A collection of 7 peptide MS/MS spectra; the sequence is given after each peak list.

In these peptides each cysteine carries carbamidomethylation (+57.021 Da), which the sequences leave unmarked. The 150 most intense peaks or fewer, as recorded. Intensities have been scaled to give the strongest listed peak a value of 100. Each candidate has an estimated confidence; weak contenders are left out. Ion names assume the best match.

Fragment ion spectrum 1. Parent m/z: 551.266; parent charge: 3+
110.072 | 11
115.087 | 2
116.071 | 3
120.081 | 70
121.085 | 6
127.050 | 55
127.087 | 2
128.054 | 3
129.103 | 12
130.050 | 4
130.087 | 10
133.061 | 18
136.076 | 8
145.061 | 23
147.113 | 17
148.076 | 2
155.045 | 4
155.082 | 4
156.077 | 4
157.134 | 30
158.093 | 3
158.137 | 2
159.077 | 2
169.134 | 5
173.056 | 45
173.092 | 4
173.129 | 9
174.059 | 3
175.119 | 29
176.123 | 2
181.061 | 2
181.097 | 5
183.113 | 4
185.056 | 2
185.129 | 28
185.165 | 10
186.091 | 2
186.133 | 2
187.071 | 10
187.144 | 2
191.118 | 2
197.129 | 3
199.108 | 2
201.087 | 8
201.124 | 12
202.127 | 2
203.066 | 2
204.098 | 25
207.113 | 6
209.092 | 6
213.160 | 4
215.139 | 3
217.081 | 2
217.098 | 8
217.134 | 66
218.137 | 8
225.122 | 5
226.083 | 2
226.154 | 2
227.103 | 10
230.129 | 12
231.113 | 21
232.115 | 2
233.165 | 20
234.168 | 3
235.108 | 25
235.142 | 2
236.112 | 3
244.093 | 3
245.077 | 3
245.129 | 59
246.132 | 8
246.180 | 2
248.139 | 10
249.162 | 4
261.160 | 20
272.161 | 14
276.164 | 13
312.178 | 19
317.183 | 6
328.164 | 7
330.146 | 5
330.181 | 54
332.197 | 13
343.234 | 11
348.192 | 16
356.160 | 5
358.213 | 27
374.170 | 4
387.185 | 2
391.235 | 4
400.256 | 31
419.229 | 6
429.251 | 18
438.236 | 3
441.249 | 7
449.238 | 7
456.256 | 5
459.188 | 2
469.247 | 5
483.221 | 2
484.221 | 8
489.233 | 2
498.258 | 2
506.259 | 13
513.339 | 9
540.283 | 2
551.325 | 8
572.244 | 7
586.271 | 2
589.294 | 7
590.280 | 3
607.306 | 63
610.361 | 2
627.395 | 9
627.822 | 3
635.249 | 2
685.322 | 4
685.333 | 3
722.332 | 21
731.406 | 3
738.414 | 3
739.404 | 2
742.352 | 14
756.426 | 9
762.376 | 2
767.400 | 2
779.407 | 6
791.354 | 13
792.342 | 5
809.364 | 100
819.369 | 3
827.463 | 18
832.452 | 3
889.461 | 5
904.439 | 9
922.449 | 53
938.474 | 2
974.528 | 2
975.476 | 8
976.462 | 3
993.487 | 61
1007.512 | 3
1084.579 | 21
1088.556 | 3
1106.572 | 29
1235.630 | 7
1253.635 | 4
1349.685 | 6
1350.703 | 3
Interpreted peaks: 110.072 (immonium H) | 120.081 (immonium F) | 121.085 (immonium F 13C) | 145.061 (a2) | 155.045 (b2-H2O) | 158.093 (y1-NH3) | 173.056 (b2) | 174.059 (b2 13C) | 175.119 (y1) | 176.123 (y1 13C) | 225.122 (y3++) | 272.161 (internal AIS) | 312.178 (y2) | 332.197 (internal FLA) | 356.160 (internal EPF-H2O) | 358.213 (internal PFL) | 374.170 (internal EPF) | 387.185 (internal AISD) | 429.251 (internal PFLA) | 449.238 (y3) | 489.233 (y4-NH3) | 506.259 (y4) | 589.294 (y5-H2O) | 590.280 (y5-NH3) | 607.306 (y5) | 722.332 (y6) | 791.354 (y7-H2O) | 792.342 (y7-NH3) | 809.364 (y7) | 904.439 (y8-H2O) | 922.449 (y8) | 975.476 (y9-H2O) | 976.462 (y9-NH3) | 993.487 (y9) | 1088.556 (y10-H2O) | 1106.572 (y10) | 1235.630 (y11-H2O) | 1253.635 (y11)
Peptide candidates: {"GDEPFLAISDTGHHR": "99%"}
Modifications: none
Theoretical neutral mass: 1650.7750 Da

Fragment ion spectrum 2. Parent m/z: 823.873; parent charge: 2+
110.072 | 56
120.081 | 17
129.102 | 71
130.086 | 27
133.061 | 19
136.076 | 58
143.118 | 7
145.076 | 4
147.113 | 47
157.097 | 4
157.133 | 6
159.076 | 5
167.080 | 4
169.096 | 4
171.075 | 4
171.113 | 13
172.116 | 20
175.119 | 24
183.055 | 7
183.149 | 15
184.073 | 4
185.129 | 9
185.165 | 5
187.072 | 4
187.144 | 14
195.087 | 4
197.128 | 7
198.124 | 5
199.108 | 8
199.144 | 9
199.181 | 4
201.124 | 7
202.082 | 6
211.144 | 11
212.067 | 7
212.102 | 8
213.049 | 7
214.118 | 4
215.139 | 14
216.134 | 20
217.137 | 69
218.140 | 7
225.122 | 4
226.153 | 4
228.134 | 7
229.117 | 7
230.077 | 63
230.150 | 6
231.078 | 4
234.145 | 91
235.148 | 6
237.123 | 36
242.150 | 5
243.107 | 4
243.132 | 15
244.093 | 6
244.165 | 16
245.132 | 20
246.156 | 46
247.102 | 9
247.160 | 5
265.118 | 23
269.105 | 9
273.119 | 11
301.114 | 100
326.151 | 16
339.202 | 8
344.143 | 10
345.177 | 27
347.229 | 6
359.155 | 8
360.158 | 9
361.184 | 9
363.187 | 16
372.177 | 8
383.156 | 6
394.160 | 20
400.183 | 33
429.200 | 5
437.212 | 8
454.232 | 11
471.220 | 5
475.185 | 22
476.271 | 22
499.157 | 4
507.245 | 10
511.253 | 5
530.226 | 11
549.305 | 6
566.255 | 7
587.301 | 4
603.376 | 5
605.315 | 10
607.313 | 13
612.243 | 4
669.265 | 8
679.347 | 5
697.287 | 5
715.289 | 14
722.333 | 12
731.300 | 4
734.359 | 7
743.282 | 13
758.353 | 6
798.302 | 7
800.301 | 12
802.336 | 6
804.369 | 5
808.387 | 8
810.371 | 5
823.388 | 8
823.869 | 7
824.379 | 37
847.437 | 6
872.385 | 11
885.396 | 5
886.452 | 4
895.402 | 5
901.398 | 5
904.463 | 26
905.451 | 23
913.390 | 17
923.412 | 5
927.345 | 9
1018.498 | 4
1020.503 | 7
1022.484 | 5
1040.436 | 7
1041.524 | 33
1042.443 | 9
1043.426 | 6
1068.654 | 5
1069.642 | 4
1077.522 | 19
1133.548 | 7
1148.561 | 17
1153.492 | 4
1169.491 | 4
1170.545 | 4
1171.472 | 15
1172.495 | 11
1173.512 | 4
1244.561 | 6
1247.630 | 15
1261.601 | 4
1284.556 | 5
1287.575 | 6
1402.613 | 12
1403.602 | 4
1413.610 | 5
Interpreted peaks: 110.072 (immonium H) | 129.102 (y1-H2O) | 130.086 (y1-NH3) | 147.113 (y1) | 216.134 (y2-H2O) | 217.137 (a2) | 218.140 (a2 13C) | 234.145 (y2) | 235.148 (y2 13C) | 245.132 (b2) | 344.143 (internal LDD) | 345.177 (y3-H2O) | 360.158 (b3) | 363.187 (y3) | 372.177 (internal LEE) | 429.200 (internal GLEE) | 437.212 (internal HGLE) | 475.185 (b4) | 476.271 (y4) | 499.157 (internal DDMH) | 587.301 (y5-H2O) | 605.315 (y5) | 715.289 (a6) | 734.359 (y6) | 743.282 (b6) | 758.353 (y13++) | 800.301 (b7) | 823.869 (parent++) | 847.437 (y7) | 885.396 (a8) | 886.452 (y8-H2O) | 904.463 (y8) | 913.390 (b8) | 1041.524 (y9) | 1042.443 (b9) | 1171.472 (b10) | 1284.556 (b11) | 1287.575 (y11) | 1402.613 (y12) | 1413.610 (b12)
Peptide candidates: {"MLDDMHGLEELESK": "99%"}
Modifications: none
Theoretical neutral mass: 1645.7328 Da

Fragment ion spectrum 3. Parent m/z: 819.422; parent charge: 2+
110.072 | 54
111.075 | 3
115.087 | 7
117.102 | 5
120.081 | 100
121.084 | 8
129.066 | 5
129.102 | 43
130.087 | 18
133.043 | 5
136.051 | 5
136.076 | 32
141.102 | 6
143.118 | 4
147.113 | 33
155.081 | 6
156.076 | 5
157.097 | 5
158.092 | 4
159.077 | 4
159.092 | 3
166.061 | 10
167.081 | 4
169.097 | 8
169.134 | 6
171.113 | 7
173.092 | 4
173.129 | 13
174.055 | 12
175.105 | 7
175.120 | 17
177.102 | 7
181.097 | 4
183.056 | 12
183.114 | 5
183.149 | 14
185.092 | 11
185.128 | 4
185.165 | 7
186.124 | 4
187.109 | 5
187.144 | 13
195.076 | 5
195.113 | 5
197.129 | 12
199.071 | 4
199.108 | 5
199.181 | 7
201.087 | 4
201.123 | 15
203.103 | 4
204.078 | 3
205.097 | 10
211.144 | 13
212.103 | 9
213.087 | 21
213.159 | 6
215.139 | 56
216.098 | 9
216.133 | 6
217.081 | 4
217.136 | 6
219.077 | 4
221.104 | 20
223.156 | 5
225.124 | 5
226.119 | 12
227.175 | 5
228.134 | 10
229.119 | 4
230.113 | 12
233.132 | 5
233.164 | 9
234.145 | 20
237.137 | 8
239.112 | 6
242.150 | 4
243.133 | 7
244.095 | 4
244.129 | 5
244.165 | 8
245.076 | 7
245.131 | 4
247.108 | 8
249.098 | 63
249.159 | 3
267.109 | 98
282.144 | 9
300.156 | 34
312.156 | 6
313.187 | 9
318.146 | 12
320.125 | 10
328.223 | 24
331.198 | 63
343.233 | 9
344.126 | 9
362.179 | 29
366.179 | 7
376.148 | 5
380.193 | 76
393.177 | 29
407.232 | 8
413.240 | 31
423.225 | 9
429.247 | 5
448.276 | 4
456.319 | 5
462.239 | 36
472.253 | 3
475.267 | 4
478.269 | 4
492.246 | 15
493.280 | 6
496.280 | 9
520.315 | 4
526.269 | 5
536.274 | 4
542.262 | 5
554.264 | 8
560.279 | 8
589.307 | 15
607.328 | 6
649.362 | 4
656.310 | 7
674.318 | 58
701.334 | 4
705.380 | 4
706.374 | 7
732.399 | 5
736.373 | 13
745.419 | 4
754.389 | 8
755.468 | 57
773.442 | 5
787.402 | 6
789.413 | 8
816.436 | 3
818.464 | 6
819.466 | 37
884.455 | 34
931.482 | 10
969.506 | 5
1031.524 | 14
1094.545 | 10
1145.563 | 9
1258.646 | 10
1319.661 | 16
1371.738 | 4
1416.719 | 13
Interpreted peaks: 110.072 (immonium H) | 111.075 (immonium H 13C) | 120.081 (immonium F) | 121.084 (immonium F 13C) | 129.102 (y1-H2O) | 130.087 (y1-NH3) | 147.113 (y1) | 157.097 (internal PS-CO) | 167.081 (internal PS-H2O) | 183.149 (internal PL-CO) | 185.092 (internal PS) | 199.181 (internal LL-CO) | 211.144 (internal PL) | 213.087 (internal PD) | 216.133 (y2-H2O) | 227.175 (internal LL) | 228.134 (internal LN) | 234.145 (y2) | 239.112 (a2) | 245.131 (internal FP) | 249.098 (b2-H2O) | 267.109 (b2) | 313.187 (y3-H2O) | 331.198 (y3) | 344.126 (internal PDM) | 362.179 (b3-H2O) | 380.193 (b3) | 423.225 (internal PLPD) | 462.239 (y4) | 472.253 (internal LNFP) | 475.267 (b4-H2O) | 493.280 (b4) | 554.264 (internal PLPDM) | 589.307 (b5-H2O) | 656.310 (y6-H2O) | 674.318 (y6) | 736.373 (b6-H2O) | 754.389 (b6) | 787.402 (y7) | 884.455 (y8) | 1031.524 (y9) | 1145.563 (y10) | 1258.646 (y11) | 1371.738 (y12)
Peptide candidates: {"EHLLNFPLPDMPSK": "99%"}
Modifications: none
Theoretical neutral mass: 1636.8283 Da

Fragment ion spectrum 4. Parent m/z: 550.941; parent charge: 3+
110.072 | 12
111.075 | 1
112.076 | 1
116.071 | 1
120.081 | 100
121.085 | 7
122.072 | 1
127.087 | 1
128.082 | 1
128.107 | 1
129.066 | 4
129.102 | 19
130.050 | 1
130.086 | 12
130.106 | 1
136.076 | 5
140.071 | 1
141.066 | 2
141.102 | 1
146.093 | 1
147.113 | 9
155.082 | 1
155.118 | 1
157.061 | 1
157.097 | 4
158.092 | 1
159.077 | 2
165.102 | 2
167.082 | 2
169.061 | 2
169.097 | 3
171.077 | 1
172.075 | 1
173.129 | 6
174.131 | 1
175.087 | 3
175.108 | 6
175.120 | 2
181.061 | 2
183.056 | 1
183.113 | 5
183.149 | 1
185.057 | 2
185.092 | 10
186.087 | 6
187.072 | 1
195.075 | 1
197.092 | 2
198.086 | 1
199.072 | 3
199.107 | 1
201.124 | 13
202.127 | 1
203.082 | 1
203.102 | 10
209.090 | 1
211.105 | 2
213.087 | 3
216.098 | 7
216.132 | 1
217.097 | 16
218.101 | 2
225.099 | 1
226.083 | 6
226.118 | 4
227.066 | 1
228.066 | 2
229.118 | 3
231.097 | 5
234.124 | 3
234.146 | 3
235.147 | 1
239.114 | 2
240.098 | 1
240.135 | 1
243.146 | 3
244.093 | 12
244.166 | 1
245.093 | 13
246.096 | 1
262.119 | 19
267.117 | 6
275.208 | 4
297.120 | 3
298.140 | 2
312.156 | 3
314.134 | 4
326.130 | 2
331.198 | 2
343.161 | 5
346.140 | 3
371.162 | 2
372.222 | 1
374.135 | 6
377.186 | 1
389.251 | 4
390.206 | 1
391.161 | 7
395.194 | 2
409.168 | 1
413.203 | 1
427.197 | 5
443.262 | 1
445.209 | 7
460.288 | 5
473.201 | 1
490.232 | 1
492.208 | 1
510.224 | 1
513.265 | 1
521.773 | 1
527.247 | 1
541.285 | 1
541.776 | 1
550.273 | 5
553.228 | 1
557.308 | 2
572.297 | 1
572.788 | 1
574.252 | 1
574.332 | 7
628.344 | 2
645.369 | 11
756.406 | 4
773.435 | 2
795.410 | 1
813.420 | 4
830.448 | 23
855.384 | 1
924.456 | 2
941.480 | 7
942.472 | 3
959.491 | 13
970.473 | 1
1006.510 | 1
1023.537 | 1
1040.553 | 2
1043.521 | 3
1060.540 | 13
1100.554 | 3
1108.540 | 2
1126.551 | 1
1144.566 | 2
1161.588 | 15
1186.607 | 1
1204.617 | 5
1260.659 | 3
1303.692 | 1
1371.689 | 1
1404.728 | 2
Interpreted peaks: 120.081 (immonium F) | 121.085 (immonium F 13C) | 129.102 (y1-H2O) | 130.086 (y1-NH3) | 130.106 (y1-H2O 13C) | 147.113 (y1) | 158.092 (internal GQ-CO) | 159.077 (internal EG-CO) | 169.061 (internal EG-H2O) | 173.129 (internal VT-CO) | 174.131 (internal VT-CO 13C) | 175.108 (internal TT-CO) | 183.113 (internal VT-H2O) | 185.092 (internal TT-H2O) | 186.087 (internal GQ) | 187.072 (internal EG) | 201.124 (internal VT) | 202.127 (internal VT 13C) | 203.102 (internal TT) | 213.087 (internal TE-H2O) | 216.098 (internal NE-CO) | 226.083 (internal NE-H2O) | 229.118 (internal EV) | 231.097 (internal TE) | 234.124 (a2) | 243.146 (internal NK) | 244.093 (internal NE) | 245.093 (b2-NH3) | 246.096 (b2-NH3 13C) | 262.119 (b2) | 275.208 (y2) | 343.161 (internal NEV) | 372.222 (y3-NH3) | 374.135 (b3-NH3) | 389.251 (y3) | 391.161 (b3) | 443.262 (y4-NH3) | 460.288 (y4) | 473.201 (b4-NH3) | 490.232 (b4) | 521.773 (y10-H2O++) | 557.308 (y5-NH3) | 572.297 (y11-H2O++) | 572.788 (y11-NH3++) | 574.252 (b5-NH3) | 574.332 (y5) | 628.344 (y6-NH3) | 645.369 (y6) | 756.406 (y7-NH3) | 813.420 (y8-NH3) | 830.448 (y8) | 941.480 (y9-H2O) | 942.472 (y9-NH3) | 959.491 (y9) | 1043.521 (y10-NH3) | 1060.540 (y10) | 1144.566 (y11-NH3) | 1161.588 (y11) | 1260.659 (y12) | 1371.689 (y13-H2O)
Peptide candidates: {"FNEVTTEGQANANKK": "99%"}
Modifications: none
Theoretical neutral mass: 1649.8009 Da

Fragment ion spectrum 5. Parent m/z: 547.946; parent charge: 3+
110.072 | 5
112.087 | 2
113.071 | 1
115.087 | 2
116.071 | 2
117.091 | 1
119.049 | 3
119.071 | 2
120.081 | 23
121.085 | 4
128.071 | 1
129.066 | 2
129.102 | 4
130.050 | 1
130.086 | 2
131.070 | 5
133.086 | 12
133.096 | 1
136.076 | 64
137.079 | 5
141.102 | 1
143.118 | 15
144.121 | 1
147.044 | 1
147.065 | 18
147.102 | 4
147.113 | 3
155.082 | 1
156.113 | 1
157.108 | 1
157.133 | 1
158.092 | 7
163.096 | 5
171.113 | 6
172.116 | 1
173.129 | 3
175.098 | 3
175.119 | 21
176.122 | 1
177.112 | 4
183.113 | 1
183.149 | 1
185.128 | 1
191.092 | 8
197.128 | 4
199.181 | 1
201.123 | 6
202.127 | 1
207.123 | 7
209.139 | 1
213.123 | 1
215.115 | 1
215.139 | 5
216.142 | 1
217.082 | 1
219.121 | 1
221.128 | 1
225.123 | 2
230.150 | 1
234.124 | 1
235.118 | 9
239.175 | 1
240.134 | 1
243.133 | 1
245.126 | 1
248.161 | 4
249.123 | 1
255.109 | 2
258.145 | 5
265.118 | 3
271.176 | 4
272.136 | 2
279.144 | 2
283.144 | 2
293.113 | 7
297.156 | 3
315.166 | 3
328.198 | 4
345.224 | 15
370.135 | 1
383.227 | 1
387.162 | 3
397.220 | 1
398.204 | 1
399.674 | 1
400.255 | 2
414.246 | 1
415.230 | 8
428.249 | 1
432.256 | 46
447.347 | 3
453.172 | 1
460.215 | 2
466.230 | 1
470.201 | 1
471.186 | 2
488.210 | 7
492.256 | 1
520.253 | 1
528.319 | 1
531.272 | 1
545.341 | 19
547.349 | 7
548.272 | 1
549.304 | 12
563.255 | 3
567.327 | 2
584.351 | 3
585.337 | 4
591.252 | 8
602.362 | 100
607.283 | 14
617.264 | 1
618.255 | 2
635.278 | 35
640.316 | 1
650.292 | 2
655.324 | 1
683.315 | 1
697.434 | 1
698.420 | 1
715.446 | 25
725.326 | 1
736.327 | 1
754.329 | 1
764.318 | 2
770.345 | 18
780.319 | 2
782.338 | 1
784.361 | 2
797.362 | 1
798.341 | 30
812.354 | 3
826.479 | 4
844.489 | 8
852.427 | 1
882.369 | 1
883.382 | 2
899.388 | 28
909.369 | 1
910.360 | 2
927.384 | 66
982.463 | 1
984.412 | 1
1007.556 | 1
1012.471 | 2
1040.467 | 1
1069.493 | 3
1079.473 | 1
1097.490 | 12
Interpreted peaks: 112.087 (immonium R-NH3) | 120.081 (immonium F) | 121.085 (immonium F 13C) | 136.076 (immonium Y) | 137.079 (immonium Y 13C) | 143.118 (internal IG-CO) | 144.121 (internal IG-CO 13C) | 157.108 (y1-H2O) | 158.092 (y1-NH3) | 171.113 (internal IG) | 172.116 (internal IG 13C) | 173.129 (internal IS-CO) | 175.119 (y1) | 176.122 (y1 13C) | 183.113 (internal IS-H2O) | 201.123 (internal IS) | 202.127 (internal IS 13C) | 215.139 (internal EI-CO) | 216.142 (internal EI-CO 13C) | 217.082 (internal DT) | 221.128 (internal TF-CO) | 225.123 (internal EI-H2O) | 240.134 (internal GIS-H2O) | 243.133 (internal EI) | 249.123 (internal TF) | 255.109 (b2-NH3) | 258.145 (internal GIS) | 265.118 (internal YE-CO) | 271.176 (y2-NH3) | 272.136 (b2) | 293.113 (internal YE) | 315.166 (internal GISG) | 328.198 (y3-NH3) | 345.224 (y3) | 370.135 (b3-NH3) | 387.162 (b3) | 399.674 (b6++) | 414.246 (y4-H2O) | 415.230 (y4-NH3) | 432.256 (y4) | 460.215 (a4) | 470.201 (b4-H2O) | 471.186 (b4-NH3) | 488.210 (b4) | 520.253 (internal RDTF) | 528.319 (y5-NH3) | 545.341 (y5) | 584.351 (y6-H2O) | 585.337 (y6-NH3) | 602.362 (y6) | 607.283 (a5) | 617.264 (b5-H2O) | 618.255 (b5-NH3) | 635.278 (b5) | 697.434 (y7-H2O) | 698.420 (y7-NH3) | 715.446 (y7) | 770.345 (a6) | 798.341 (b6) | 826.479 (y8-H2O) | 844.489 (y8) | 899.388 (a7) | 909.369 (b7-H2O) | 910.360 (b7-NH3) | 927.384 (b7) | 1007.556 (y9) | 1012.471 (a8) | 1040.467 (b8) | 1069.493 (a9) | 1079.473 (b9-H2O) | 1097.490 (b9)
Peptide candidates: {"DRDTFYEIGISGLR": "99%"}
Modifications: none
Theoretical neutral mass: 1640.8158 Da

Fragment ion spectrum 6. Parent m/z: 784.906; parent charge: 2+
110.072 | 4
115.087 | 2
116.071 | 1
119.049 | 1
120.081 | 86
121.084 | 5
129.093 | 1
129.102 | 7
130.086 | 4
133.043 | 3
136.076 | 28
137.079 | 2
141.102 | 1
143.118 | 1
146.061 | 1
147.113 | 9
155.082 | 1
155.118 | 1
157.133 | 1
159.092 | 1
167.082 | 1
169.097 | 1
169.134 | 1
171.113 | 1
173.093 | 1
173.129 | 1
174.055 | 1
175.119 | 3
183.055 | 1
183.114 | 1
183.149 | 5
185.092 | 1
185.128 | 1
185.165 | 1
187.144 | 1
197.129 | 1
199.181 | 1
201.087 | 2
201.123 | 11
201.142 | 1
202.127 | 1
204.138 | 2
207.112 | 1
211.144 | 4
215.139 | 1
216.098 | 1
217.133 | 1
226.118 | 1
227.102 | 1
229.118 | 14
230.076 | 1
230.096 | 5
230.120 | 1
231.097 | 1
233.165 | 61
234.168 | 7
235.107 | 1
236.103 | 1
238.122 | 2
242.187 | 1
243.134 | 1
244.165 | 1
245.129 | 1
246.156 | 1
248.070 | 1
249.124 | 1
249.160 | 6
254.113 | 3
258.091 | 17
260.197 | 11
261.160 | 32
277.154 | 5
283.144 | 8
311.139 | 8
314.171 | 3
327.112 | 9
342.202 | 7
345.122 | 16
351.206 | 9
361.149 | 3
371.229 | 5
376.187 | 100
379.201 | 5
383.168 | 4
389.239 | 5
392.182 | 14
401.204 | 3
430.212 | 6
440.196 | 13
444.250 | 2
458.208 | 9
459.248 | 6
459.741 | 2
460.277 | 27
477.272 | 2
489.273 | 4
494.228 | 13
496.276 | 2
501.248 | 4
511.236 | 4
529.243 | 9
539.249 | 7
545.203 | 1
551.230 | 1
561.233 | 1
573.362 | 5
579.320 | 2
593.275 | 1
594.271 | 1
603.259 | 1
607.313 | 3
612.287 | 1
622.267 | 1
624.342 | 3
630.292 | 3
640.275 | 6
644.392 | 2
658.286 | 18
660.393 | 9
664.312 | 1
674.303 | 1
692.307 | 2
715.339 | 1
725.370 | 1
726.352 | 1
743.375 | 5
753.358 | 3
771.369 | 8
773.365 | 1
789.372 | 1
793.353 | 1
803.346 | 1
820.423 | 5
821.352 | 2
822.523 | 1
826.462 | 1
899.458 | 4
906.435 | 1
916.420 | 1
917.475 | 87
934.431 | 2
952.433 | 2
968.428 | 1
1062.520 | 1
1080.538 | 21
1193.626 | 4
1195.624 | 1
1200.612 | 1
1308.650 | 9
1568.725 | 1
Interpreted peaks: 120.081 (immonium F) | 121.084 (immonium F 13C) | 129.102 (y1-H2O) | 130.086 (y1-NH3) | 133.043 (immonium C(cam)) | 136.076 (immonium Y) | 137.079 (immonium Y 13C) | 147.113 (y1) | 157.133 (internal IA-CO) | 173.093 (internal AE-CO) | 173.129 (internal SI-CO) | 183.114 (internal SI-H2O) | 185.128 (internal IA) | 201.087 (internal AE) | 201.123 (internal SI) | 202.127 (internal SI 13C) | 215.139 (internal EL-CO) | 229.118 (internal LD) | 230.096 (internal PC-CO) | 230.120 (internal LD 13C) | 231.097 (internal PC-CO 13C) | 233.165 (a2) | 234.168 (a2 13C) | 242.187 (y2-H2O) | 243.134 (internal EL) | 248.070 (internal CS) | 249.160 (internal LY-CO) | 258.091 (internal PC) | 260.197 (y2) | 261.160 (b2) | 277.154 (internal LY) | 314.171 (internal IAE) | 327.112 (internal PCS-H2O) | 342.202 (internal LDL) | 345.122 (internal PCS) | 371.229 (y3-H2O) | 376.187 (b3) | 389.239 (y3) | 392.182 (internal DLY) | 401.204 (internal SIAE) | 458.208 (internal PCSI) | 460.277 (y4) | 489.273 (b4) | 529.243 (internal PCSIA) | 573.362 (y5) | 658.286 (internal PCSIAE) | 660.393 (y6) | 820.423 (y7) | 899.458 (y8-H2O) | 917.475 (y8) | 1062.520 (y9-H2O) | 1080.538 (y9) | 1193.626 (y10) | 1308.650 (y11)
Peptide candidates: {"FLDLYPCSIAELK": "99%"}
Modifications: only the fixed ones
Theoretical neutral mass: 1567.7956 Da

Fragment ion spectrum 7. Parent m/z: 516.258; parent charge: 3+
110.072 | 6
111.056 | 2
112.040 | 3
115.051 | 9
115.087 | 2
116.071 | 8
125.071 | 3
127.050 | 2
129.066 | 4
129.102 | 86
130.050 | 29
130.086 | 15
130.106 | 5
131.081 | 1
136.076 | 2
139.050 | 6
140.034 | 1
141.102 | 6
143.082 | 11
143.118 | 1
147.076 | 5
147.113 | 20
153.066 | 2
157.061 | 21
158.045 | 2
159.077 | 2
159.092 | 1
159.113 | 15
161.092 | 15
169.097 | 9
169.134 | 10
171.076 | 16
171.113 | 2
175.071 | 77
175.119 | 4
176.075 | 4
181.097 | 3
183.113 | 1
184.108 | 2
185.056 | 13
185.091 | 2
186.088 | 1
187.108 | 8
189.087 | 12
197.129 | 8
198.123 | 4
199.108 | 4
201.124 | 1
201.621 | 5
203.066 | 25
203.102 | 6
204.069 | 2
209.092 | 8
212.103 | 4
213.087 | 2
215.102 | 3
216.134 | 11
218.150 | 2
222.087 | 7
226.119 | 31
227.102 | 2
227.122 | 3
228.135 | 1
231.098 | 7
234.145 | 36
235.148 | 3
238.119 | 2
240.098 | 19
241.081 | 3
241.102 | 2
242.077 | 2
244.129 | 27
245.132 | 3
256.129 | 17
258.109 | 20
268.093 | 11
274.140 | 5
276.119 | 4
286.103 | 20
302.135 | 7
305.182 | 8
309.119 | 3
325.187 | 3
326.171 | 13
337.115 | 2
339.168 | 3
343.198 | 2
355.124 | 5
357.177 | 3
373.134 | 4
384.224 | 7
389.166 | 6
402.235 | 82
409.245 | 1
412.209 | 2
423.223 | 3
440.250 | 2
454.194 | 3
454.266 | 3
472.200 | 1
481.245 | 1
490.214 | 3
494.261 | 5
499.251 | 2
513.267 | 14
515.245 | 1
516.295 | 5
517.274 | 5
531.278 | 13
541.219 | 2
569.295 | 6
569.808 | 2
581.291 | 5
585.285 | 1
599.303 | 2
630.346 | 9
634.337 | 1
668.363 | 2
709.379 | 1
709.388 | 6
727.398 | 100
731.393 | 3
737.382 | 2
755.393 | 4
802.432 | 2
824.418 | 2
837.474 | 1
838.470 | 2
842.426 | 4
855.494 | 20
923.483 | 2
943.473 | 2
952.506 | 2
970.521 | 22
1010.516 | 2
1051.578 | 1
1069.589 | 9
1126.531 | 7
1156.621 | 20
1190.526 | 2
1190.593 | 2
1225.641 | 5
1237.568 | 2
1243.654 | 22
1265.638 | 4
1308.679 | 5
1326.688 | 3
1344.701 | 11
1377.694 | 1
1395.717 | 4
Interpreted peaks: 129.102 (y1-H2O) | 130.086 (y1-NH3) | 130.106 (y1-H2O 13C) | 131.081 (internal AS-CO) | 141.102 (internal PA-CO) | 147.113 (y1) | 159.077 (internal AS) | 159.113 (internal SV-CO) | 161.092 (internal ST-CO) | 169.097 (internal PA) | 169.134 (internal PV-CO) | 171.076 (internal ST-H2O) | 175.071 (a2) | 176.075 (a2 13C) | 185.056 (b2-H2O) | 187.108 (internal SV) | 189.087 (internal ST) | 197.129 (internal PV) | 199.108 (internal EP-CO) | 201.621 (y4++) | 203.066 (b2) | 204.069 (b2 13C) | 209.092 (internal EP-H2O) | 215.102 (internal VD) | 216.134 (y2-H2O) | 227.102 (internal EP) | 234.145 (y2) | 235.148 (y2 13C) | 238.119 (internal PAS-H2O) | 244.129 (internal DK) | 245.132 (internal DK 13C) | 256.129 (internal PAS) | 274.140 (internal SSV) | 276.119 (a3) | 286.103 (b3-H2O) | 302.135 (internal SVD) | 305.182 (y3) | 326.171 (internal PVE) | 343.198 (internal VDK) | 373.134 (b4-H2O) | 384.224 (y4-H2O) | 389.166 (internal SSVD) | 402.235 (y4) | 423.223 (internal PVEP) | 440.250 (internal VDKP) | 454.266 (internal KPVE) | 494.261 (internal PVEPA) | 513.267 (y5-H2O) | 531.278 (y5) | 569.808 (y11-H2O++) | 581.291 (internal PVEPAS) | 630.346 (y6) | 709.388 (y7-H2O) | 727.398 (y7) | 838.470 (y8-NH3) | 855.494 (y8) | 952.506 (y9-H2O) | 970.521 (y9) | 1051.578 (y10-H2O) | 1069.589 (y10) | 1156.621 (y11) | 1225.641 (y12-H2O) | 1243.654 (y12) | 1326.688 (y13-H2O) | 1344.701 (y13)
Peptide candidates: {"DSTSSVDKPVEPASK": "99%"}
Modifications: none
Theoretical neutral mass: 1545.7522 Da

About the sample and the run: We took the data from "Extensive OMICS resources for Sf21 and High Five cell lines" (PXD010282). The study covers Spodoptera frugiperda and Trichoplusia ni. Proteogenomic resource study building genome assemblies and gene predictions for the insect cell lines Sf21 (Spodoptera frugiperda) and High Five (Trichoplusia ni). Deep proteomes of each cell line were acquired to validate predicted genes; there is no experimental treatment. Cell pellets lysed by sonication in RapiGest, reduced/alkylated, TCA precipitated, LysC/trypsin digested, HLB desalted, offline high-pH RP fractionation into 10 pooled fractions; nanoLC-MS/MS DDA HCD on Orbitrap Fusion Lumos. The peptides result from digestion with trypsin. Charge deconvolution was applied to those fragments whose charge was readable.